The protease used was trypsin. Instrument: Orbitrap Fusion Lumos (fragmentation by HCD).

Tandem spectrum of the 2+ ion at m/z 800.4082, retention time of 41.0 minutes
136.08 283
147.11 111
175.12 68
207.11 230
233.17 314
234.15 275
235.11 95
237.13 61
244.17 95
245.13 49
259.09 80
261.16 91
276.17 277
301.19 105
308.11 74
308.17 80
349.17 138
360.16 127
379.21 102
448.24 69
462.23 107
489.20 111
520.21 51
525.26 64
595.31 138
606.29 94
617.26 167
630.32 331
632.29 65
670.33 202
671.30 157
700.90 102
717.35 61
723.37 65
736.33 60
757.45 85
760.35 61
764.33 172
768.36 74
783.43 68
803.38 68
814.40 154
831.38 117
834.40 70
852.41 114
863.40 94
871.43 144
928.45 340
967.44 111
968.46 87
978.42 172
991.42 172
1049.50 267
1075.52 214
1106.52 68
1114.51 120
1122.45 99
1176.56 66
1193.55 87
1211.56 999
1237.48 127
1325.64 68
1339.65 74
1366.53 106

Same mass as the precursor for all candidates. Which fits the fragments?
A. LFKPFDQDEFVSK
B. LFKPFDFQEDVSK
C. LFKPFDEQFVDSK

Answer: C

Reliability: very strong, 99%
Assigned peaks: {"147.11": "y1", "233.17": "a2", "234.15": "y2", "261.16": "b2", "349.17": "y3", "360.16": "internal PFD", "448.24": "y4", "489.20": "internal PFDE", "520.21": "internal FDEQ", "595.31": "y5", "606.29": "y10(2+)", "617.26": "internal PFDEQ", "670.33": "y11(2+)", "723.37": "y6", "764.33": "internal PFDEQF", "834.40": "y7-H2O", "852.41": "y7", "967.44": "y8", "1114.51": "y9", "1193.55": "y10-H2O", "1211.56": "y10", "1339.65": "y11"}
Probably co-isolated: VHAAPGGGSSLDYLFGGPSPAGSGNK, charge 3, m/z 800.73; its peaks: b2 237.13, b3 308.17, b4 379.21, y5 462.23, y7 630.32, y8 717.35, y9 814.40, y10 871.43, y11 928.45, b12 1049.50, y12 1075.52, b14 1325.64